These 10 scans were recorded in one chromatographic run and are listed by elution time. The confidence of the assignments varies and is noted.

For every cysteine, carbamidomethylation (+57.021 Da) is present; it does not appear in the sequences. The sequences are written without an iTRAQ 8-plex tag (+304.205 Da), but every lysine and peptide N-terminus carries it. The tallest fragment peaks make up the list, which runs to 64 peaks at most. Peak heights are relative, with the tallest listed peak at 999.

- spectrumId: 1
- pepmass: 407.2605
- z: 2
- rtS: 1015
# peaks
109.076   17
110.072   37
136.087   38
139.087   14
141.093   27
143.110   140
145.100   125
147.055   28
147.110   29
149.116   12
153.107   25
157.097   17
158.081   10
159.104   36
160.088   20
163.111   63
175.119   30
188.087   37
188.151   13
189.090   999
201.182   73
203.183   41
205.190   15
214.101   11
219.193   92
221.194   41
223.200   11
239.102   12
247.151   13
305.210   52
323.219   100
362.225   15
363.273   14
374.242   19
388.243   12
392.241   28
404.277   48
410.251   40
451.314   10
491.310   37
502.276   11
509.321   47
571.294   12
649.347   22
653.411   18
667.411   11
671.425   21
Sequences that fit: unidentified

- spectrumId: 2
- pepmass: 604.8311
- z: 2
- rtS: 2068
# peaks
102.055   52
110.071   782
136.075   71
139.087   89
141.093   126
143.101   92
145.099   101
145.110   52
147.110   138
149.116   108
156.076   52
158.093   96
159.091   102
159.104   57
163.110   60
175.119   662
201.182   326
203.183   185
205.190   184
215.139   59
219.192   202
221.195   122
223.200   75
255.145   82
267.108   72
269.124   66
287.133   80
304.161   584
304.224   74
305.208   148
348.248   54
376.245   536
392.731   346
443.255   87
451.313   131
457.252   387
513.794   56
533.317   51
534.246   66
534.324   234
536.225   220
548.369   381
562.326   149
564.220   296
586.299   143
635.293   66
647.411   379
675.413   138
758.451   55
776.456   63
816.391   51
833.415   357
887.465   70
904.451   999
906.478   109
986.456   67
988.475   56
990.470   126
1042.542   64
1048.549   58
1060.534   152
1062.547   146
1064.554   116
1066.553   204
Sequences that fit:
1. AWLTEER [moderate]
Fragment matches: imm(E) = 102.055, y1-NH3+ = 158.093, imm(W) = 159.091, y1+ = 175.119, y2-NH3+ = 287.133, y2+ = 304.161, a1+ = 348.248, b1+ = 376.245, y4+ = 534.246, a2+ = 534.324, b2+ = 562.326, a3+ = 647.411, b3+ = 675.413, b4-H2O+ = 758.451, b4+ = 776.456, y6-NH3+ = 816.391, y6+ = 833.415

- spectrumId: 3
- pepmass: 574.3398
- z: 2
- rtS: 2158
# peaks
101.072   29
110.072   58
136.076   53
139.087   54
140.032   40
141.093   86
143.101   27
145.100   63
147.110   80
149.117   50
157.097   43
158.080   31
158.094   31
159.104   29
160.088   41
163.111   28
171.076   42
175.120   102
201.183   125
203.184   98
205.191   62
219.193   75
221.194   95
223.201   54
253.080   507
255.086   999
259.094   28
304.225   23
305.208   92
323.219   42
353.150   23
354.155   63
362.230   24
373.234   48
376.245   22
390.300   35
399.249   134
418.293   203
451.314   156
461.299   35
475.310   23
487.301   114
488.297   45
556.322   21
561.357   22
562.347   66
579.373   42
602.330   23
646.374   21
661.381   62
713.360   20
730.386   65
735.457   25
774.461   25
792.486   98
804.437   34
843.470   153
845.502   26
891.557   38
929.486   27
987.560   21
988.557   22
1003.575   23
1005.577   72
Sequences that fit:
1. LQDLAAGR [strong]
Molecular formula: C42[13C]7H86N15[15N]O15; Bonds covered: 6 of 7; Protein's organism: Penaeus vannamei
Fragment matches: imm(Q) = 101.072, y1-NH3+ = 158.094, y1+ = 175.120, a1+ = 390.300, b1+ = 418.293, y5+ = 487.301, y6+ = 602.330, b3+ = 661.381, y7-NH3+ = 713.360, y7+ = 730.386, b4+ = 774.461, b5+ = 845.502

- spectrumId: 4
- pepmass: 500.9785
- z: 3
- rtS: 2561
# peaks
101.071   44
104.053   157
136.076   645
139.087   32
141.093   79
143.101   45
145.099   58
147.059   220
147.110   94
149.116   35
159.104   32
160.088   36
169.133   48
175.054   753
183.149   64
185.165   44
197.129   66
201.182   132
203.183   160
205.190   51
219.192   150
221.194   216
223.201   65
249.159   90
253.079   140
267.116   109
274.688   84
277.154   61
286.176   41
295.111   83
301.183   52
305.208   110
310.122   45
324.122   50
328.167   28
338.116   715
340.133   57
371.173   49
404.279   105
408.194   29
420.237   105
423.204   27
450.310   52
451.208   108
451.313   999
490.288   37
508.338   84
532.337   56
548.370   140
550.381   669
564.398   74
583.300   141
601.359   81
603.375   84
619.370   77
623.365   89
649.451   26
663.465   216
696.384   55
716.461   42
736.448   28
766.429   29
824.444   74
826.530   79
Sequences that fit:
1. DYIQLIK [moderate]
Fragment matches: imm(Q) = 101.071, imm(Y) = 136.076, b1+ = 420.237, y1+ = 451.313, y2+ = 564.398, b2+ = 583.300, b3+ = 696.384, b4+ = 824.444

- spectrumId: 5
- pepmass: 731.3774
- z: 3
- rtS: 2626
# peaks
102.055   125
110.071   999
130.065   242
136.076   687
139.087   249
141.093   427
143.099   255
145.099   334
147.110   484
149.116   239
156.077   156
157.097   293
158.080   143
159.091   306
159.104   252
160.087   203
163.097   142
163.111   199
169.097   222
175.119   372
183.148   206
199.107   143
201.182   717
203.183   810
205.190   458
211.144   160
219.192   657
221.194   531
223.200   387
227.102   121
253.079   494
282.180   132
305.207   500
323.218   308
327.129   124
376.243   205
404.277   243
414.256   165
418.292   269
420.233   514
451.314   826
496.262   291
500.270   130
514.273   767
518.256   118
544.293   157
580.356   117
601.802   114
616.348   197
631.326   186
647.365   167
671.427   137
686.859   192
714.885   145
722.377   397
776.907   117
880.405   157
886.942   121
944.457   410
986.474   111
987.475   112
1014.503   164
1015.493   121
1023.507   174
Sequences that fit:
1. DSQEDRWMLFEK [weak]
Fragment matches: imm(E) = 102.055, imm(W) = 159.091, b1+ = 420.233, y1+ = 451.314, b6++ = 518.256, y2+ = 580.356, y8++ = 714.885, y11++ = 886.942

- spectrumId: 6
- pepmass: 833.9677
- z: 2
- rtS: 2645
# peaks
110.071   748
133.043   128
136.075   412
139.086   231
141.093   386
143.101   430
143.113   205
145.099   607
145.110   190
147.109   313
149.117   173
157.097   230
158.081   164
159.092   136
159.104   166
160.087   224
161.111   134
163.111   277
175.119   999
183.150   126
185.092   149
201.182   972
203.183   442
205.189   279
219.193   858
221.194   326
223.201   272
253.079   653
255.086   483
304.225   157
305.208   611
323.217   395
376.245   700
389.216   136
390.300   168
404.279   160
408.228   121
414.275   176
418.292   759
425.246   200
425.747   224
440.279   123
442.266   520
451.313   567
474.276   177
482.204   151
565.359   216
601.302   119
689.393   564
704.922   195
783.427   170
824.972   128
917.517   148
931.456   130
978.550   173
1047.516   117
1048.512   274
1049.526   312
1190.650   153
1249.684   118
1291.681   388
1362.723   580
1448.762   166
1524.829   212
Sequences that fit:
1. ATSSVLDAASATLR [moderate]
Fragment matches: y1+ = 175.119, b1+ = 376.245, y7+ = 689.393, prec-H2O++ = 824.972, y9+ = 917.517, b7+ = 978.550, y12+ = 1190.650, y13+ = 1291.681

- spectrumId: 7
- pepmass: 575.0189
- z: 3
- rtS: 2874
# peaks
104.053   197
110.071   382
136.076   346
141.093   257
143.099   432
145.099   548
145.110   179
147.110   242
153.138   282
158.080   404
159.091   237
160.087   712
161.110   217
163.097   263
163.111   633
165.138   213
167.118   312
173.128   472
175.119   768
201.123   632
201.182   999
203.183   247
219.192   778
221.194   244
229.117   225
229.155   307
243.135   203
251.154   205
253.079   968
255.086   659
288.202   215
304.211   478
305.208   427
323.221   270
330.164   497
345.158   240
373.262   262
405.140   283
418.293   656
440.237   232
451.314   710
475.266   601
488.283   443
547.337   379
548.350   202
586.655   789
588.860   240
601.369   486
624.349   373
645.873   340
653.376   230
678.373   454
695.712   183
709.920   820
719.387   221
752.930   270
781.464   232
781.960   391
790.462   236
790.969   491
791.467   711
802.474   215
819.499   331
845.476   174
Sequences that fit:
1. LEMLLPDRK [strong]
Molecular formula: C63[13C]14H135N19[15N]2O20S; Bonds covered: 7 of 8; Protein's organism: Penaeus vannamei
Fragment matches: imm(M) = 104.053, y2++ = 304.211, b1+ = 418.293, y1+ = 451.314, b2+ = 547.337, y7++ = 588.860, y8++ = 653.376, b3+ = 678.373, b4+ = 791.467, y4-NH3+ = 802.474, y4+ = 819.499

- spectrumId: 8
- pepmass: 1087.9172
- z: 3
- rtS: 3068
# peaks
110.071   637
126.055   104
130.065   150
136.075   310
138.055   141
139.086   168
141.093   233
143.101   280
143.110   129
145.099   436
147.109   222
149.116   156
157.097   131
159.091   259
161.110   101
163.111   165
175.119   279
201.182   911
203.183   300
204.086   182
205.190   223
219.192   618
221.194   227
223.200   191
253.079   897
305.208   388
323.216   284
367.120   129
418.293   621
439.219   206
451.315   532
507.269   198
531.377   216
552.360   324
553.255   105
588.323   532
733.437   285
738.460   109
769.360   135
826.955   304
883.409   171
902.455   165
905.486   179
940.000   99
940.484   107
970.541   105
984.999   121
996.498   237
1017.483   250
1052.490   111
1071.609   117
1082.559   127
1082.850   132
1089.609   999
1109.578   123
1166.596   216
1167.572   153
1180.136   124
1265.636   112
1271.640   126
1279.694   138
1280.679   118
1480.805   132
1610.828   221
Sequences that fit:
1. LLSNGDKWEPEIAANIQADHLYR [strong]
Molecular formula: C132[13C]14H229N39[15N]2O43; Bonds covered: 8 of 22; Protein's organism: Penaeus vannamei
Fragment matches: imm(H) = 110.071, imm(Y) = 136.075, imm(W) = 159.091, y1+ = 175.119, b1+ = 418.293, b2+ = 531.377, y4+ = 588.323, y7+ = 902.455, y19++ = 1265.636, y11+ = 1271.640, y14+ = 1610.828

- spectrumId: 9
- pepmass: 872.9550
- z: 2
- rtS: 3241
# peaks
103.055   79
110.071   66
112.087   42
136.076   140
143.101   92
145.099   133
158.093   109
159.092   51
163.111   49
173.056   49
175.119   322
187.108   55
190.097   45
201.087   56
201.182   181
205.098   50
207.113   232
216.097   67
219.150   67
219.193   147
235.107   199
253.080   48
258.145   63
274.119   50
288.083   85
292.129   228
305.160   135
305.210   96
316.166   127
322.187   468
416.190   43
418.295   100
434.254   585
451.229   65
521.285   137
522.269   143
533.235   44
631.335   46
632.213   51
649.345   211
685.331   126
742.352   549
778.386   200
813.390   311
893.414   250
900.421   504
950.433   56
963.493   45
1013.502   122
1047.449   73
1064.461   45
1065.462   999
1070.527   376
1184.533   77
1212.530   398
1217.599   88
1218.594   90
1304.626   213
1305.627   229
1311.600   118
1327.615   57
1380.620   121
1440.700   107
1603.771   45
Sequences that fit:
1. LEETGEAFEFLR [weak]
Fragment matches: imm(R-NH3) = 112.087, y1-NH3+ = 158.093, y1+ = 175.119, b1+ = 418.295, b6+ = 963.493, y11+ = 1327.615
Probable co-eluting peptide: ESQEDGDFVSFGLSAGYAEFR (3+, m/z 872.41): y2+ = 322.187, y3+ = 451.229, b2+ = 521.285, y4+ = 522.269, b3+ = 649.345, y5+ = 685.331, y6+ = 742.352, b4+ = 778.386, y7+ = 813.390, b5+ = 893.414, y8+ = 900.421, b6+ = 950.433, y9+ = 1013.502, b7+ = 1065.462, y10+ = 1070.527, b8+ = 1212.530, y11+ = 1217.599, y12+ = 1304.626, b9+ = 1311.600

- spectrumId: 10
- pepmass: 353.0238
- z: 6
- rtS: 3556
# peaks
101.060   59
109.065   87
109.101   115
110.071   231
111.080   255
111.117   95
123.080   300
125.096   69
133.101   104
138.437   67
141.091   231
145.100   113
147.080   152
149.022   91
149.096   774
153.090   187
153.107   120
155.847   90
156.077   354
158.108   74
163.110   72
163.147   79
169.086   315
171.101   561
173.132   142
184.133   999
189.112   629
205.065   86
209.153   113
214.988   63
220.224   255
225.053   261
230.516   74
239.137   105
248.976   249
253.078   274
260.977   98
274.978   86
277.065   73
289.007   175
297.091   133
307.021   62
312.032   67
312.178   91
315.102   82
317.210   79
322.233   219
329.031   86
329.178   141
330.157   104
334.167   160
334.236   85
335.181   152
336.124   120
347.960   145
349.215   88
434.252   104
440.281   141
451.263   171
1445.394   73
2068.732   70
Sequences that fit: unassigned

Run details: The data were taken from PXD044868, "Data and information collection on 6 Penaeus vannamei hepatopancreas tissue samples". The sample is from Penaeus vannamei. Shrimp (Penaeus vannamei) were injected with dsRNA against interferon regulatory factor (PvIRF) or control EGFP dsRNA, then infected with white spot syndrome virus 12 h later. Hepatopancreas was collected 12 h after infection, pooled into three subgroups per group, and profiled by iTRAQ quantitative proteomics. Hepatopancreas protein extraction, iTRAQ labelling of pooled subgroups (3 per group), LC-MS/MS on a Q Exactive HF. Conditions of this sample: material: hepatopancreas; treatment: white spot syndrome virus infection; time: 12 h post infection. The protease used was trypsin. MS/MS acquired on Q Exactive HF.